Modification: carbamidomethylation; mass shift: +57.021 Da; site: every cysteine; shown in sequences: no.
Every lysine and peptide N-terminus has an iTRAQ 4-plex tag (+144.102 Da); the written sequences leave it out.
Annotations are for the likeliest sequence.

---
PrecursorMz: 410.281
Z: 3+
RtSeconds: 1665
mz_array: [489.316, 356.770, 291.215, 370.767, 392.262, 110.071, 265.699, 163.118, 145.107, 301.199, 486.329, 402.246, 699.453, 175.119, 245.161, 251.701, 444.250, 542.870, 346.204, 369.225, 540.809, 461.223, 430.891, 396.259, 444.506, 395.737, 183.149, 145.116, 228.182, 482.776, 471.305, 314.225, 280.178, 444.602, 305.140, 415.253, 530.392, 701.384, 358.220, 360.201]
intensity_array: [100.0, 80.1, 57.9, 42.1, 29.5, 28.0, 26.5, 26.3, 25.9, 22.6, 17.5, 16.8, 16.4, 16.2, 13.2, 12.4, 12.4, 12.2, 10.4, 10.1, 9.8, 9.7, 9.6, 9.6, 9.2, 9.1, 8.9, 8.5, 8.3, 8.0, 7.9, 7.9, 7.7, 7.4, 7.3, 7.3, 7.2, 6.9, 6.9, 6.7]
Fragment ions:
- 291.215: y1 +K
- 392.262: y2 +T
- 489.316: y3 +P
- 245.161: y3++
- 699.453: y5 +PL
- 486.329: y6++ +K
- 530.392: b2 +IK
- 265.699: b2++
- 314.225: b3++ +P
- 370.767: b4++ +L
- 471.305: y3-H2O
Top candidate: IKPLPTK
How sure: very likely, 90%
Could also be: LKPIPTK - long shot, 5%
The sequence fits with Ile and with Leu.
Calculated mass: 1227.8280 Da; Matched intensity: 44%; Cleavages seen: 6 of 6; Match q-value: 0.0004; Measured neutral mass: 1227.821 Da

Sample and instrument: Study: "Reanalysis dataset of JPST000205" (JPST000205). Material from Homo sapiens was analysed. Conditions of this sample: strain: HCT116; material: cells; health: colorectal cancer; itraq mix: metastatic clone (116, 117) vs non-metastatic parent clone (114, 115). The protease used was trypsin. Source instrument: LTQ Orbitrap Velos.